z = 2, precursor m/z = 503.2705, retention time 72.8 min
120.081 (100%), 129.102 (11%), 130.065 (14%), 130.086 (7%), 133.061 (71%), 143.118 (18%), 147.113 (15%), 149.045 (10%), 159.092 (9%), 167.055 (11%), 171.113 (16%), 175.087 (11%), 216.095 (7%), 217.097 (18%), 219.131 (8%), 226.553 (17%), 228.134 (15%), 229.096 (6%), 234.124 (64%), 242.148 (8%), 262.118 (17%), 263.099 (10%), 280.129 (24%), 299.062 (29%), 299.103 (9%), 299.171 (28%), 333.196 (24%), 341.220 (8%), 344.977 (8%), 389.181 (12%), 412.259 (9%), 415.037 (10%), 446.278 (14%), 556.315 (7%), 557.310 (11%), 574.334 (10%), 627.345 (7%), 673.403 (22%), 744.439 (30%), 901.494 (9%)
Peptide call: AVSQLGAVFN (prob. 98%)
PTMs: none
Monoisotopic mass: 1004.5291 Da
Error: -2.6 ppm
Intensity explained: 44%
Bond coverage: 4 of 9
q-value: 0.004
From protein: ABC-type Fe3+-hydroxamate transport system, periplasmic component (Ferpe_0795, H9UBL8)
Position in protein: 136-145
Taxon: Fervidobacterium pennivorans
Termini: one end was not made by the enzyme
Stretches of unproven order: A1-V2, S3-A7
Peaks accounted for: imm. F 120.081, y1 133.061, a2 143.118, b2 171.113, int(GAV) 228.134, int(LGA) 242.148, y2-H2O 262.118, y2-NH3 263.099, y2 280.129, int(QLG) 299.171, int(LGAV) 341.220, b7 627.345

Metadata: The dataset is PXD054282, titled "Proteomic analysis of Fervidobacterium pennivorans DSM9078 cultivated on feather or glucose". Source organism: Fervidobacterium pennivorans DSM 9078. The sample: strain: DSM 9078; genome: CP003260. The proteins had been digested by trypsin. The instrument used was Orbitrap Exploris 480.